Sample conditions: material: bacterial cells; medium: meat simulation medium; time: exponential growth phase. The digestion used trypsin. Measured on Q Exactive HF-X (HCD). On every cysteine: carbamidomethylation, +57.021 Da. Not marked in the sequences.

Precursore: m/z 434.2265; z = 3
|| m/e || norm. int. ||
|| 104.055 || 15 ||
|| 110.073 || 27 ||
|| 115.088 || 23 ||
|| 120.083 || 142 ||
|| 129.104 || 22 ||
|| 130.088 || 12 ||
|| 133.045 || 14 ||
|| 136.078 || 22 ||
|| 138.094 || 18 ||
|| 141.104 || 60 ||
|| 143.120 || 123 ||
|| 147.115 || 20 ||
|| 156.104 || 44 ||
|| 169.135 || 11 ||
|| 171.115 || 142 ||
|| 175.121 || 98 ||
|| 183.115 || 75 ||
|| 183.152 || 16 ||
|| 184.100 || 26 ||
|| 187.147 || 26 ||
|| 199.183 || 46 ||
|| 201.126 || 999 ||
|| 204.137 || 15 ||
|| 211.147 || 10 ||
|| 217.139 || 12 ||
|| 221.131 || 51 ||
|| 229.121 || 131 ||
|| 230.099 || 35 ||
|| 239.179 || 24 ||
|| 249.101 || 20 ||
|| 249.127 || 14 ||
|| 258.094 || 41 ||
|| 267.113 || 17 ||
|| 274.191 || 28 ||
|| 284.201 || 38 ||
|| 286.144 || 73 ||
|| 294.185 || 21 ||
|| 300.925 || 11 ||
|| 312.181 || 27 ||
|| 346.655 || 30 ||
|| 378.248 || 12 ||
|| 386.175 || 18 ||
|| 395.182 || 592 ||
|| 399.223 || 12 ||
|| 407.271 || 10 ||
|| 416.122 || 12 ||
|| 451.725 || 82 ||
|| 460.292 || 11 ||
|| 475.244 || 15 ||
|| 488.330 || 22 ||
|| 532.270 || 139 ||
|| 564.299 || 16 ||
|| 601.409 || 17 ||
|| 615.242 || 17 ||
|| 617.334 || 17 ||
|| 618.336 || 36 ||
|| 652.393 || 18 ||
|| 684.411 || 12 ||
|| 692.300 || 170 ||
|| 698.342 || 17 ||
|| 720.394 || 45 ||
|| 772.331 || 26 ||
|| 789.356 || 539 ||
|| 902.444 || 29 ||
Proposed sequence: DLGLLPCGYHR
P(correct): 0.99
PTMs: only the fixed ones
Formula: C57H89N17O16S
Calculated monoisotopic mass: 1299.6394 Da
Precursor error: +14.0 ppm
Intensity explained: 77%
Cleavages seen: 9 of 10
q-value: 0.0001
From protein: 6-phospho-beta-glucosidase (RAK27_10785, A0AAW9JV47)
Location: 251-261
Measured neutral mass: 1299.658 Da
Order not shown by the fragments: D1-L2
Fragment assignments:
m/z 110.07: H immonium
m/z 133.05: C(cam) immonium
m/z 136.08: Y immonium
m/z 143.12: int LG-28
m/z 171.12: int LG
m/z 175.12: y(1)
m/z 183.15: int LP-28
m/z 201.13: a(2)
m/z 211.15: int LP
m/z 229.12: b(2)
m/z 230.10: int PC-28
m/z 258.09: int PC
m/z 284.20: int LGL
m/z 286.14: b(3)
m/z 312.18: y(2)
m/z 346.66: y(5)^2
m/z 395.18: y(6)^2
m/z 451.73: y(7)^2
m/z 475.24: y(3)
m/z 532.27: y(4)
m/z 615.24: int PCGYH
m/z 692.30: y(5)
m/z 772.33: y(6)-17
m/z 789.36: y(6)
m/z 902.44: y(7)